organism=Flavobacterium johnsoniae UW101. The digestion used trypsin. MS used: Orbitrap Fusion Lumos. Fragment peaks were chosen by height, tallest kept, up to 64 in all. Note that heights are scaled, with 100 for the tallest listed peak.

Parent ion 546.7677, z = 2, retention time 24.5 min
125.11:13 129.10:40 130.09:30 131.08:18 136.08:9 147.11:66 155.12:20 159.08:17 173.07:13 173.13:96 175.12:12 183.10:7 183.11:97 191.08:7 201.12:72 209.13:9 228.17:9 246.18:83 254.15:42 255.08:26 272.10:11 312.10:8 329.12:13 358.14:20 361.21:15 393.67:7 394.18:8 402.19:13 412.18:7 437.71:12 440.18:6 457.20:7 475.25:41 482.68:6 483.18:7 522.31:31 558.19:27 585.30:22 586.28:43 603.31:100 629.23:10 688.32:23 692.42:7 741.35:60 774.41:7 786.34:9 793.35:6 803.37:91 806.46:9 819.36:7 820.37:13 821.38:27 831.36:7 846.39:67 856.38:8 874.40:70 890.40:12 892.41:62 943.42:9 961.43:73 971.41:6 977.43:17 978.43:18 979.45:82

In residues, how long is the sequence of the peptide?
It has 9 residues.

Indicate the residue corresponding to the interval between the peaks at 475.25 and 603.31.
The two peaks differ by 128.06; this matches glutamine (Q), residue mass 128.06.

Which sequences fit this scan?
1. LSAW[Dioxidation]QNDVK (very likely)

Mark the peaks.
y1-H2O 129.10
y1-NH3 130.09
int(SA-CO) 131.08
y1 147.11
int(SA) 159.08
a2 173.13
b2-H2O 183.11
b2 201.12
y2-H2O 228.17
y2 246.18
b3-H2O 254.15
int(QND) 358.14
y3 361.21
y6-H2O^2 402.19
y7-H2O^2 437.71
int(QNDV) 457.20
y4 475.25
y5-H2O 585.30
y5-NH3 586.28
y5 603.31
y6-H2O 803.37
y6 821.38
y7-H2O 874.40
y7 892.41
y8-H2O 961.43
y8 979.45